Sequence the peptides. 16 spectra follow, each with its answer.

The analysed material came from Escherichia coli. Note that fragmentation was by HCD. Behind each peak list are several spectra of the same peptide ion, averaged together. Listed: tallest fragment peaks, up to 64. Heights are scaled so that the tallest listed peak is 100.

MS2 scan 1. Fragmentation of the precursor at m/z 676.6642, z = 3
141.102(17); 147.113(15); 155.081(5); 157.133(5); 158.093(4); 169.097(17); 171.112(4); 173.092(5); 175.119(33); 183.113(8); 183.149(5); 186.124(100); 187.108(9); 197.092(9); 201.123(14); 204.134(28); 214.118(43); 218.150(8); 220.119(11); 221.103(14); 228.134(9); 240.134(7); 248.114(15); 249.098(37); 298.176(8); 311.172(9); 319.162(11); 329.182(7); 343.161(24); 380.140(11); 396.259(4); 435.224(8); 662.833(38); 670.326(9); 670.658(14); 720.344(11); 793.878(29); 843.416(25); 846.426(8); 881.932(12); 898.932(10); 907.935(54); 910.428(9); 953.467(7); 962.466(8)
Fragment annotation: 175.119 = y1 +R | 953.467 = y9 | 662.833 = y13++ | 720.344 = y14++ +D | 793.878 = y15++ +F | 843.416 = y16++ +V | 907.935 = y17++ +E | 214.118 = b2 +NV | 343.161 = b3 +E | 158.093 = y1-NH3 | 898.932 = y17-H2O++ | 197.092 = b2-NH3 | 186.124 = a2 | 670.658 = precursor-H2O+++ | 155.081 = internal-AT-H2O | 173.092 = internal-AT
Best match: NVEVFDTGGRGATTTFAER (0.90)

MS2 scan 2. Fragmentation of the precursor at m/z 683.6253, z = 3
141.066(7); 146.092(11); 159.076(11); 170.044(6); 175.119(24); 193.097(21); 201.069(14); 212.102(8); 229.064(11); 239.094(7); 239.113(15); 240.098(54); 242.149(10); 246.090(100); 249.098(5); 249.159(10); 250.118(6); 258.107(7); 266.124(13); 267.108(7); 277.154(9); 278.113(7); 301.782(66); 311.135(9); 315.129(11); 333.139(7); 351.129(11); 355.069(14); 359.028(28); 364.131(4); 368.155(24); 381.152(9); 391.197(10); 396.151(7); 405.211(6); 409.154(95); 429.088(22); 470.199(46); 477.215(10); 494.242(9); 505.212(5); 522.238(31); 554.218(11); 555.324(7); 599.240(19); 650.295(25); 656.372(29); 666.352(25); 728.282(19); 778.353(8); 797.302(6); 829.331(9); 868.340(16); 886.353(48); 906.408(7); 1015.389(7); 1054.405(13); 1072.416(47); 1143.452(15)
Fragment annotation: 333.139 = y3 +QDA | 470.199 = y4 +H | 599.240 = y5 +E | 728.282 = y6 +E | 829.331 = y7 +T | 886.353 = y8 +G | 1015.389 = y9 +E | 1072.416 = y10 +G | 1143.452 = y11 +A | 246.090 = b2 +MN | 409.154 = b3 +Y | 522.238 = b4 +L | 650.295 = b5 +Q | 778.353 = b6 +Q | 906.408 = b7 +Q | 315.129 = y3-H2O | 868.340 = y8-H2O | 1054.405 = y10-H2O | 229.064 = b2-NH3 | 505.212 = b4-NH3 | 494.242 = a4 | 141.066 = internal-GT-H2O | 159.076 = internal-GT | 239.113 = internal-EH-CO | 240.098 = internal-AGE-H2O | 242.149 = internal-LQ | 249.098 = internal-EH-H2O | 249.159 = internal-YL-CO | 250.118 = internal-NY-CO | 258.107 = internal-AGE | 266.124 = internal-HQ | 267.108 = internal-EH | 277.154 = internal-YL | 278.113 = internal-NY | 381.152 = internal-HQD | 391.197 = internal-NYL | 396.151 = internal-EEH | 405.211 = internal-YLQ
Best match: MNYLQQQAGEGTEEHQDA (0.99)

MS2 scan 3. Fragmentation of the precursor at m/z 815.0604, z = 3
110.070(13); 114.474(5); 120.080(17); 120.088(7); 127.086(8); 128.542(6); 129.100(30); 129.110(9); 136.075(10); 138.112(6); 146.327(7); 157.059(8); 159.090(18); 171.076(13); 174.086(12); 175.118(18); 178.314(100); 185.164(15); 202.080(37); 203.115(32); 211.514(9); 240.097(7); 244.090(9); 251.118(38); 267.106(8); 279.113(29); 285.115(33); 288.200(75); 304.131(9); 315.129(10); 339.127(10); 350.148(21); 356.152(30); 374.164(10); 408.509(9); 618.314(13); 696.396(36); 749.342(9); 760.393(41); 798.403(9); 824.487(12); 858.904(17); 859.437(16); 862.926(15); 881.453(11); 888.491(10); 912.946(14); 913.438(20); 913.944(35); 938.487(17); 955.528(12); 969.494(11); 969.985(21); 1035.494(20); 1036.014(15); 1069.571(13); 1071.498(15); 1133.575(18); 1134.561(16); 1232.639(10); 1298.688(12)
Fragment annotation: 175.118 = y1 +R | 288.200 = y2 +L | 760.393 = y6 | 888.491 = y7 +K | 1133.575 = y9 +NM | 1232.639 = y10 +V | 862.926 = y14++ | 913.438 = y15++ +T | 969.985 = y16++ +L | 1035.494 = y17++ +M | 202.080 = b2 +NS | 374.164 = b4 +TA | 696.396 = y6-CH4SO | 824.487 = y7-CH4SO | 955.528 = y8-CH4SO | 1069.571 = y9-CH4SO | 285.115 = b3-H2O | 356.152 = b4-H2O | 174.086 = a2 | 304.131 = internal-TAM | 120.080 = imm(F) | 129.110 = imm(R) | 913.944 = y15++ M+1 | 1134.561 = y9 M+1
Best match: NSTAMLTTFN[Deamidated]EVNMKPIM[Oxidation]DLR (0.90) or NSTAMLTTFNEVN[Deamidated]MKPIM[Oxidation]DLR (0.10)
Same sequence; the site is what is uncertain.

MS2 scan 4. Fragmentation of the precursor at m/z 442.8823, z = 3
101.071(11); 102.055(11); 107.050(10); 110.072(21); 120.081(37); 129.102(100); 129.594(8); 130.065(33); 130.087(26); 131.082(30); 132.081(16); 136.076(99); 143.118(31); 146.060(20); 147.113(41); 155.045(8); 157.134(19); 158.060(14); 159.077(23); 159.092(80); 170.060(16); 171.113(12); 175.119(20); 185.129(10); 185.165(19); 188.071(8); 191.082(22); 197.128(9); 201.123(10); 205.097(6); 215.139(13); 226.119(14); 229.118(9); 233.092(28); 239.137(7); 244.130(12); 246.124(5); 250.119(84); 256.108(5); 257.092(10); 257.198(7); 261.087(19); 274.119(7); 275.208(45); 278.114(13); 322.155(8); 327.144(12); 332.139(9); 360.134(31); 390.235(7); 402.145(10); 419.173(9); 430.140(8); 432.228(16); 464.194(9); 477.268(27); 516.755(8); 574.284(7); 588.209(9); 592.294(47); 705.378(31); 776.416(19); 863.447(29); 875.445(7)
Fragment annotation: 147.113 = y1 +K | 275.208 = y2 +K | 390.235 = y3 +D | 477.268 = y4 +S | 239.137 = y4++ | 592.294 = y5 +D | 705.378 = y6 +L | 776.416 = y7 +A | 863.447 = y8 +S | 432.228 = y8++ | 278.114 = b2 +NY | 464.194 = b3 +W | 129.102 = y1-H2O | 130.087 = y1-NH3 | 257.198 = y2-H2O | 129.594 = y2-NH3++ | 574.284 = y5-H2O | 516.755 = y9-NH3++ | 261.087 = b2-NH3 | 250.119 = a2 | 131.082 = internal-SA-CO | 157.134 = internal-AL-CO | 159.077 = internal-SA | 185.129 = internal-AL | 201.123 = internal-LD-CO | 229.118 = internal-LD | 244.130 = internal-DK | 246.124 = internal-WS-CO | 256.108 = internal-WS-H2O | 274.119 = internal-WS | 136.076 = imm(Y) | 159.092 = imm(W)
Best match: NYWSALDSDKK (0.99)

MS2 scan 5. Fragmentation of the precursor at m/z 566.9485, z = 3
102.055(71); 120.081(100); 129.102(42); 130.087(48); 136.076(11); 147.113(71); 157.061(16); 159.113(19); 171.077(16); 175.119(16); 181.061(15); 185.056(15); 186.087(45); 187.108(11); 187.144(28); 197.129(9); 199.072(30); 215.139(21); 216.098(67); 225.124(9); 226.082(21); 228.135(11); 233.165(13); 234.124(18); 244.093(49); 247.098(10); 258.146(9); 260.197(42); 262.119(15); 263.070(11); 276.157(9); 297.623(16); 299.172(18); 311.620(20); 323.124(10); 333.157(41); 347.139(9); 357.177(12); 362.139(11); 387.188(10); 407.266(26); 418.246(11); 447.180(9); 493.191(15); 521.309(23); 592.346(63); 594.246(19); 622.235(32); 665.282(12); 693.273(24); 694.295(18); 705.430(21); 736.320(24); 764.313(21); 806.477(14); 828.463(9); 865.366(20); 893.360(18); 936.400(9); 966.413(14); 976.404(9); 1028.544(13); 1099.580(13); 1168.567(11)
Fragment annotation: 147.113 = y1 +K | 260.197 = y2 +L | 407.266 = y3 +F | 521.309 = y4 +N | 592.346 = y5 +A | 705.430 = y6 +L | 806.477 = y7 +T | 244.093 = b2 +NE | 357.177 = b3 +L | 764.313 = b7 | 893.360 = b8 +E | 129.102 = y1-H2O | 130.087 = y1-NH3 | 226.082 = b2-H2O | 976.404 = b9-H2O | 216.098 = a2 | 736.320 = a7 | 865.366 = a8 | 186.087 = internal-AN | 187.144 = internal-TL-CO | 197.129 = internal-TL-H2O | 215.139 = internal-TL | 228.135 = internal-LN | 234.124 = internal-NF-CO | 262.119 = internal-NF | 299.172 = internal-LAN | 333.157 = internal-ANF | 102.055 = imm(E) | 120.081 = imm(F)
Best match: NELNEAAETLANFLK, carrying a sodium ion in place of a proton (+21.982 Da) at an undetermined site (0.99)

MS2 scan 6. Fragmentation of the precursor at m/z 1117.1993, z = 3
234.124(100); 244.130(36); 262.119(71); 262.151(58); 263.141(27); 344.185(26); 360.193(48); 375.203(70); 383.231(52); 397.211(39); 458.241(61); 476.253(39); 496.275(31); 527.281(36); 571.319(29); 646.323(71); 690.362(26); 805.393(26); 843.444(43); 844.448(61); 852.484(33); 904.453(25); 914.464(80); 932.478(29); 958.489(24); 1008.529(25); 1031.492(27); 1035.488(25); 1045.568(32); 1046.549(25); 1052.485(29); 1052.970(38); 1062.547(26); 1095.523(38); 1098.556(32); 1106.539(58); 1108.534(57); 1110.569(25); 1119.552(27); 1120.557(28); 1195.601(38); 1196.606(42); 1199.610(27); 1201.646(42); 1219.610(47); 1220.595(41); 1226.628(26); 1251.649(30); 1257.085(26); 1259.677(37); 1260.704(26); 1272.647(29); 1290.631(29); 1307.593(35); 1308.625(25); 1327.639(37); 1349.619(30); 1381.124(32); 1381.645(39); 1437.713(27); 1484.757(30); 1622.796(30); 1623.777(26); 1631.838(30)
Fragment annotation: 646.323 = y5 | 1035.488 = y8 +M[Oxidation]NK | 1106.539 = y9 +A | 1219.610 = y10 +I | 1290.631 = y11 +A | 1622.796 = y14 +FNA | 1257.085 = y22++ | 1307.593 = y23++ +T | 1381.124 = y24++ +F | 1437.713 = y25++ +L | 262.119 = b2 +NF | 375.203 = b3 +I | 476.253 = b4 +T | 1008.529 = b9 | 1201.646 = y10-H2O | 1272.647 = y11-H2O | 458.241 = b4-H2O | 571.319 = b5-H2O | 1119.552 = b10-H2O | 1120.557 = b10-NH3 | 1220.595 = b11-H2O | 1308.625 = b12-NH3 | 234.124 = a2 | 1381.645 = y24++ M+1 | 1623.777 = y14 M+1
Best match: NFITLFTGNETSDTWFNAAIAM[Oxidation]NKPWSEK (0.90)

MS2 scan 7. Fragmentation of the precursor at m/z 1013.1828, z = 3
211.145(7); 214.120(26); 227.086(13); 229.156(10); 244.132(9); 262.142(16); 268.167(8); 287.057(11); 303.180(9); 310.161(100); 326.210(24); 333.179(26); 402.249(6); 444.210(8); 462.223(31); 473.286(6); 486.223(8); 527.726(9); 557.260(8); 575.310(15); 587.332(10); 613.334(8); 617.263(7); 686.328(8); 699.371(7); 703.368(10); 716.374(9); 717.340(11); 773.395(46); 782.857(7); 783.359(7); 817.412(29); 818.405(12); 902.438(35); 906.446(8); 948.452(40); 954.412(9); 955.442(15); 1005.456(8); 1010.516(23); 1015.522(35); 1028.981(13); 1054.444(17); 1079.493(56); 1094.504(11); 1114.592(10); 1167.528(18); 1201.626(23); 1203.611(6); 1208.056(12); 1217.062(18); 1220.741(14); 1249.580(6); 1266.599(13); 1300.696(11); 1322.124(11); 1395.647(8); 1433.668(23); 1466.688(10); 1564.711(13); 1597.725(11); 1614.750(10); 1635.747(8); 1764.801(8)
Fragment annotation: 303.180 = y2 +QR | 402.249 = y3 +V | 473.286 = y4 +A | 587.332 = y5 +N | 716.374 = y6 +E | 773.395 = y7 +G | 902.438 = y8 +E | 1015.522 = y9 +L | 1114.592 = y10 +V | 1201.626 = y11 +S | 1300.696 = y12 +V | 1266.599 = b11-H2O | 268.167 = internal-GPI
Best match: PFFDGLVEFMTSGPIVVSVLEGENAVQR (0.90)

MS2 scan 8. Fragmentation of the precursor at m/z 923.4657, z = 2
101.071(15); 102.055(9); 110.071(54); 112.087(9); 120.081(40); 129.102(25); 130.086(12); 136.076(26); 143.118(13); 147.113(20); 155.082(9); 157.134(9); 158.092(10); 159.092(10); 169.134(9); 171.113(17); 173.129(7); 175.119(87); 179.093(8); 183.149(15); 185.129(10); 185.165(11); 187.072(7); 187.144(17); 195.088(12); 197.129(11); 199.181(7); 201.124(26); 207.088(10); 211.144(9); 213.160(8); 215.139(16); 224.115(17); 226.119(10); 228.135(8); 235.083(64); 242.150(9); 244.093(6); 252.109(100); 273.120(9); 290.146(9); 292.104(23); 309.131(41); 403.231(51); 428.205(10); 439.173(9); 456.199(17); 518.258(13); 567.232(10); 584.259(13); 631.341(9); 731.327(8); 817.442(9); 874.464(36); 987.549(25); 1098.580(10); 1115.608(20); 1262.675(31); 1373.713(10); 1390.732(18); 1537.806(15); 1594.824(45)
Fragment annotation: 175.119 = y1 +R | 290.146 = y2 +D | 403.231 = y3 +I | 518.258 = y4 +D | 631.341 = y5 +I | 817.442 = y7 +SV | 874.464 = y8 +G | 987.549 = y9 +L | 1115.608 = y10 +Q | 1262.675 = y11 +F | 1390.732 = y12 +Q | 1537.806 = y13 +F | 1594.824 = y14 +G | 252.109 = b2 +NH | 309.131 = b3 +G | 456.199 = b4 +F | 584.259 = b5 +Q | 731.327 = b6 +F | 158.092 = y1-NH3 | 273.120 = y2-NH3 | 1098.580 = y10-NH3 | 1373.713 = y12-NH3 | 235.083 = b2-NH3 | 292.104 = b3-NH3 | 439.173 = b4-NH3 | 567.232 = b5-NH3 | 224.115 = a2 | 428.205 = a4 | 143.118 = internal-LG-CO | 171.113 = internal-LG | 185.165 = internal-VI-CO | 195.088 = internal-HG | 213.160 = internal-VI | 242.150 = internal-QL | 101.071 = imm(Q) | 110.071 = imm(H) | 112.087 = imm(R-NH3) | 120.081 = imm(F)
Best match: NHGFQFQLGSVIDIDR (0.99)

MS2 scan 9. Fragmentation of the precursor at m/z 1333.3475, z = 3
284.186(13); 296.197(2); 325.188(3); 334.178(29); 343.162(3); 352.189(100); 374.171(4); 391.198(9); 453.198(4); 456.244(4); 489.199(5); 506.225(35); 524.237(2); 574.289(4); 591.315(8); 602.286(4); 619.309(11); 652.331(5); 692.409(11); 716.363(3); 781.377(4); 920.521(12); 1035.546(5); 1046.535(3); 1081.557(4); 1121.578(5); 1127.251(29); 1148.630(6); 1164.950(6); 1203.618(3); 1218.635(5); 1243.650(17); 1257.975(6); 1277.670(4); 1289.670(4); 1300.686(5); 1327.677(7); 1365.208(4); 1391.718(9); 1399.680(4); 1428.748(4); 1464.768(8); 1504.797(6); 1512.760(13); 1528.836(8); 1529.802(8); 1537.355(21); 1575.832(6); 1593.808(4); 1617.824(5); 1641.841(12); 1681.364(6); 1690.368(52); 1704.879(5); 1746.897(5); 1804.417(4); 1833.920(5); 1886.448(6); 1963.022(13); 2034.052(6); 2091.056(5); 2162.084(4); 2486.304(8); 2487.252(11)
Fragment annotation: 692.409 = y5 | 920.521 = y7 +LD | 1035.546 = y8 +D | 1148.630 = y9 +L | 1277.670 = y10 +E | 1391.718 = y11 +N | 1504.797 = y12 +L | 1575.832 = y13 +A | 1704.879 = y14 +E | 1833.920 = y15 +E | 2034.052 = y17 +SL | 2091.056 = y18 +G | 2162.084 = y19 +A | 1081.557 = y19++ | 2486.304 = y22 +PQV | 1243.650 = y22++ | 1428.748 = y25++ +KEI | 1641.841 = y29++ | 1690.368 = y30++ +P | 1746.897 = y31++ +L | 1804.417 = y32++ +D | 391.198 = b3 +NLY | 506.225 = b4 +D | 619.309 = b5 +L | 716.363 = b6 +P | 1399.680 = b12 | 1512.760 = b13 +I | 1681.364 = y30-H2O++ | 374.171 = b3-NH3 | 489.199 = b4-NH3 | 602.286 = b5-NH3 | 591.315 = a5 | 1327.677 = precursor-NH3+++ | 325.188 = internal-PQV | 453.198 = internal-PPEE | 524.237 = internal-PPEEA | 652.331 = internal-PPEEAK
Best match: NLYDLPPEEAKEIPQVAGSLEEALNELDLDREFLK (0.99)

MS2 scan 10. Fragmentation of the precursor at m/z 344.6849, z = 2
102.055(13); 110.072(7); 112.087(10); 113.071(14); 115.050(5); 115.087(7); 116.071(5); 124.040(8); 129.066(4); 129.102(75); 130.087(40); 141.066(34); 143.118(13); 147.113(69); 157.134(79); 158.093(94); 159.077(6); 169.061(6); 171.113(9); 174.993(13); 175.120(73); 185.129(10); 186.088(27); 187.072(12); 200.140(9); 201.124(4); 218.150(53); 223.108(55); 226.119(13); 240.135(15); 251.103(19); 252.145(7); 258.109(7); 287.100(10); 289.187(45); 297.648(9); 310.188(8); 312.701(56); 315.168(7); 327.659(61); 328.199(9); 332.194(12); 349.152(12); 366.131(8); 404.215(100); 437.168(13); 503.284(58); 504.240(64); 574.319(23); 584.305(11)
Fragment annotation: 147.113 = y1 +K | 218.150 = y2 +A | 289.187 = y3 +A | 404.215 = y4 +D | 503.284 = y5 +V | 252.145 = y5++ | 574.319 = y6 +A | 186.088 = b2 +NA | 129.102 = y1-H2O | 130.087 = y1-NH3 | 200.140 = y2-H2O | 201.124 = y2-NH3 | 169.061 = b2-NH3 | 158.093 = a2 | 258.109 = internal-DAA
Best match: NAVDAAK (0.99)

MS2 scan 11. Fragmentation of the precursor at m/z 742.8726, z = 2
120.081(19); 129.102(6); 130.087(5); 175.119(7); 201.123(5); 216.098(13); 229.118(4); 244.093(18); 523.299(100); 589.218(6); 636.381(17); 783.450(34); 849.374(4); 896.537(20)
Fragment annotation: 175.119 = y1 +R | 523.299 = y5 | 636.381 = y6 +I | 783.450 = y7 +F | 896.537 = y8 +L | 244.093 = b2 +NE | 589.218 = b5 +TN[Deamidated]E | 849.374 = b7 +LF | 216.098 = a2 | 120.081 = imm(F)
Best match: NETN[Deamidated]ELFIPPGPR (0.85) or N[Deamidated]ETNELFIPPGPR (0.10)
Same sequence; the site is what is uncertain.

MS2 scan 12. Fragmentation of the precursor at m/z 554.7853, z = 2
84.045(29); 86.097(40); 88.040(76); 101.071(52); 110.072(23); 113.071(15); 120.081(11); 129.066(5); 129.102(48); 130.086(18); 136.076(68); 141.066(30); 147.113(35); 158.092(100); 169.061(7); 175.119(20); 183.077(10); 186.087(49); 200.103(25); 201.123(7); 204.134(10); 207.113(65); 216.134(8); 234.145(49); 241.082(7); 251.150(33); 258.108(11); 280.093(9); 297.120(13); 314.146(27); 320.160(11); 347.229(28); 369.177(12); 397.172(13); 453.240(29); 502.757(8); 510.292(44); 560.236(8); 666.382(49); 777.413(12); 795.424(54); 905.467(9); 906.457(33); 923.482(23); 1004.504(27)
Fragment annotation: 147.113 = y1 +K | 234.145 = y2 +S | 347.229 = y3 +L | 510.292 = y4 +Y | 666.382 = y6 +GV | 795.424 = y7 +E | 923.482 = y8 +Q | 186.087 = b2 +NA | 314.146 = b3 +Q | 129.102 = y1-H2O | 130.086 = y1-NH3 | 216.134 = y2-H2O | 777.413 = y7-H2O | 905.467 = y8-H2O | 906.457 = y8-NH3 | 453.240 = y8-H2O++ | 169.061 = b2-NH3 | 297.120 = b3-NH3 | 158.092 = a2 | 200.103 = internal-AQ | 201.123 = internal-LS | 258.108 = internal-QE | 320.160 = internal-GVY | 84.045 = imm(E-H2O) | 86.097 = imm(L/I) | 101.071 = imm(Q) | 136.076 = imm(Y)
Best match: NAQEGVYLSK (0.99)

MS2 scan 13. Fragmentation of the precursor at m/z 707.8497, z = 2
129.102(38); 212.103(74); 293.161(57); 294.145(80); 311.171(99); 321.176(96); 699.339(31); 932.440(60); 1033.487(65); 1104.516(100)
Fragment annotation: 321.176 = y3 +SSK | 932.440 = y9 | 1033.487 = y10 +T | 1104.516 = y11 +A | 212.103 = b2 +NP | 311.171 = b3 +V | 129.102 = y1-H2O | 293.161 = b3-H2O | 294.145 = b3-NH3 | 699.339 = precursor-NH3++
Best match: NPVATGERGPDSSK (0.90)

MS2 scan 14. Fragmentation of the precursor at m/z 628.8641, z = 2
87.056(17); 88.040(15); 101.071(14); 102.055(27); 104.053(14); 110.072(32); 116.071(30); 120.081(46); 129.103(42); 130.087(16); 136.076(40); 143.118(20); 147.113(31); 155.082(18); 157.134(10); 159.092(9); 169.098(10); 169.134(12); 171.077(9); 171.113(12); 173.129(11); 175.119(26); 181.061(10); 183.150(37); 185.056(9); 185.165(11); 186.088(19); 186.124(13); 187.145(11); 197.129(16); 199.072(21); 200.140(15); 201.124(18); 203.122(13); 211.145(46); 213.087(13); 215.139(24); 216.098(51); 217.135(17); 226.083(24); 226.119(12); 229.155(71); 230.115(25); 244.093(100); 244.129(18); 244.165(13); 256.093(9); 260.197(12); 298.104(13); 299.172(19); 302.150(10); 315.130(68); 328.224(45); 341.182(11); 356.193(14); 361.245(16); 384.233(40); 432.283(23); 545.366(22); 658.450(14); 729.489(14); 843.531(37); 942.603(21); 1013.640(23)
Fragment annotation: 147.113 = y1 +K | 260.197 = y2 +L | 361.245 = y3 +T | 432.283 = y4 +A | 545.366 = y5 +I | 658.450 = y6 +I | 729.489 = y7 +A | 843.531 = y8 +N | 942.603 = y9 +V | 1013.640 = y10 +A | 244.093 = b2 +NE | 315.130 = b3 +A | 129.103 = y1-H2O | 130.087 = y1-NH3 | 226.083 = b2-H2O | 298.104 = b3-NH3 | 87.056 = a1 | 216.098 = a2 | 299.172 = internal-NAI | 356.193 = internal-AVNA | 102.055 = imm(E)
Best match: NEAVNAIIATLK (0.99)

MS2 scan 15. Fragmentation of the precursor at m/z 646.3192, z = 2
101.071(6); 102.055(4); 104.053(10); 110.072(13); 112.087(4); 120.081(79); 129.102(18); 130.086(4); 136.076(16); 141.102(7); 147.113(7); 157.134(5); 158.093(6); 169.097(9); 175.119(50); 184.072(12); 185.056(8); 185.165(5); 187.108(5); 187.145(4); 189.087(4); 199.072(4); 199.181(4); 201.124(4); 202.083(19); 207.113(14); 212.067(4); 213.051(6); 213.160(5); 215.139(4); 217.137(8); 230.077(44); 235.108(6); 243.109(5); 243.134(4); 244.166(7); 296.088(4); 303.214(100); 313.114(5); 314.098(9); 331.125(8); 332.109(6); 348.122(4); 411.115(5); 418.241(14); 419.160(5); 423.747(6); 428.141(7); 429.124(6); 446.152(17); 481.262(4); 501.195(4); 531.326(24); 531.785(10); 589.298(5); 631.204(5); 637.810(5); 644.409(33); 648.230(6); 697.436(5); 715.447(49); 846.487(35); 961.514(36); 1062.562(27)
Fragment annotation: 175.119 = y1 +R | 303.214 = y2 +K | 418.241 = y3 +D | 531.326 = y4 +I | 644.409 = y5 +I | 715.447 = y6 +A | 846.487 = y7 +M | 423.747 = y7++ | 961.514 = y8 +D | 481.262 = y8++ | 1062.562 = y9 +T | 531.785 = y9++ | 589.298 = y10++ +D | 230.077 = b2 +ND | 331.125 = b3 +T | 446.152 = b4 +D | 648.230 = b6 +MA | 158.093 = y1-NH3 | 697.436 = y6-H2O | 212.067 = b2-H2O | 213.051 = b2-NH3 | 313.114 = b3-H2O | 314.098 = b3-NH3 | 428.141 = b4-H2O | 429.124 = b4-NH3 | 631.204 = b6-NH3 | 202.083 = a2 | 637.810 = precursor-NH3++ | 332.109 = internal-DTD | 348.122 = internal-TDM | 419.160 = internal-TDMA | 104.053 = imm(M) | 112.087 = imm(R-NH3)
Best match: NDTDMAIIDKR (0.99)

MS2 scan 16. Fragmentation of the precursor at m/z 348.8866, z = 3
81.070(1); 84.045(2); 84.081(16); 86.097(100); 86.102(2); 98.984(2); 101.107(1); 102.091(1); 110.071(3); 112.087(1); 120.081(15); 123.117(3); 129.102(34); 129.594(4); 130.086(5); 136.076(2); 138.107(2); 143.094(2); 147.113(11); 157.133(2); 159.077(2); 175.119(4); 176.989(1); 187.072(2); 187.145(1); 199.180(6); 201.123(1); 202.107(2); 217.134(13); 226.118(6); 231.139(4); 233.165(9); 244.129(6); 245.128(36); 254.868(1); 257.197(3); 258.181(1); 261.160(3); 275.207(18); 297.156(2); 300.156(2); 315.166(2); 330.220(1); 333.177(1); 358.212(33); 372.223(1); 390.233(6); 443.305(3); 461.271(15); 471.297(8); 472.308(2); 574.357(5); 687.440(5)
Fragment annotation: 147.113 = y1 +K | 275.207 = y2 +K | 138.107 = y2++ | 390.233 = y3 +D | 461.271 = y4 +A | 231.139 = y4++ | 574.357 = y5 +L | 687.440 = y6 +L | 245.128 = b2 +PF | 358.212 = b3 +I | 471.297 = b4 +L | 129.102 = y1-H2O | 130.086 = y1-NH3 | 257.197 = y2-H2O | 258.181 = y2-NH3 | 129.594 = y2-NH3++ | 372.223 = y3-H2O | 217.134 = a2 | 330.220 = a3 | 443.305 = a4 | 159.077 = internal-AD-CO | 187.072 = internal-AD | 233.165 = internal-FI-CO | 244.129 = internal-DK | 261.160 = internal-FI | 300.156 = internal-LAD | 315.166 = internal-ADK | 84.081 = imm(K-NH3) | 86.097 = imm(L/I) | 101.107 = imm(K) | 120.081 = imm(F) | 472.308 = b4 M+1
Best match: PFILLADKK (0.99)